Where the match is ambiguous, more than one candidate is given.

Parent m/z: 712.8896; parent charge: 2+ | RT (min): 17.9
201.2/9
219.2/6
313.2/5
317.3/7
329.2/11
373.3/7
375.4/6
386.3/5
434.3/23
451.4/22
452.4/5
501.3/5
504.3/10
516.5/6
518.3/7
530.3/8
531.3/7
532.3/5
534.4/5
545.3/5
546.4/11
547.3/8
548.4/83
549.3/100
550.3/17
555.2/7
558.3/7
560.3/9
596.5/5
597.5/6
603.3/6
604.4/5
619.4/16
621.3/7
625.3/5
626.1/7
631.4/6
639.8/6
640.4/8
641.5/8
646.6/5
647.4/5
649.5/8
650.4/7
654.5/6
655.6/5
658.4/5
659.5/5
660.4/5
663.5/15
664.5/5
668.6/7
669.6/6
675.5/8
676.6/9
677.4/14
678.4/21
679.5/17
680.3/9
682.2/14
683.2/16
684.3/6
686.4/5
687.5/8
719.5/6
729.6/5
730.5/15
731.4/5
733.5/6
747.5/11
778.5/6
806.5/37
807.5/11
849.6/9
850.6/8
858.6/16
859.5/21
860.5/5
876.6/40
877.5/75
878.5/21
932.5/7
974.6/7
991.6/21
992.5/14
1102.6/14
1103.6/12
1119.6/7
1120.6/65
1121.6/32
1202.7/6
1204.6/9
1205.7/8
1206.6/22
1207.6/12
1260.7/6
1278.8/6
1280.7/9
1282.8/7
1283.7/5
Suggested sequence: (itraq8)-EDEQAPK(itraq8)
Probability correct: 90%
Formula: C47[13C]14H101N15[15N]2O21
Monoisotopic mass: 1423.7768 Da
Bond coverage: 6 of 6
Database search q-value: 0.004
Protein match: Protein CASC3 (Casc3, Q8K3X0)
Neutral mass: 1423.765 Da
Annotation: 434.3 -> b1, 451.4 -> y1, 452.4 -> y1 isotope, 548.4 -> y2, 549.3 -> b2, 550.3 -> b2 isotope, 619.4 -> y3, 660.4 -> b3-H2O, 678.4 -> b3, 730.5 -> y4-NH3, 731.4 -> y4-NH3 isotope, 747.5 -> y4, 778.5 -> a4, 806.5 -> b4, 807.5 -> b4 isotope, 858.6 -> y5-H2O, 859.5 -> b5-H2O or y5-NH3, 876.6 -> y5, 877.5 -> b5, 878.5 -> b5 isotope, 991.6 -> y6, 992.5 -> y6 isotope

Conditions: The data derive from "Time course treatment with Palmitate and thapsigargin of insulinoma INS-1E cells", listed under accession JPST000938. The sample was taken from Rattus rattus. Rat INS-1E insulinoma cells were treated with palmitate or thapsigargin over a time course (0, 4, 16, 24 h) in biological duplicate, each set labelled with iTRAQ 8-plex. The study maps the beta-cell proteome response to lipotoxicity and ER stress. The proteins were cleaved with trypsin. Setup: LTQ Orbitrap Velos, CID. Fragments were measured at unit resolution, so match them within 0.5 m/z.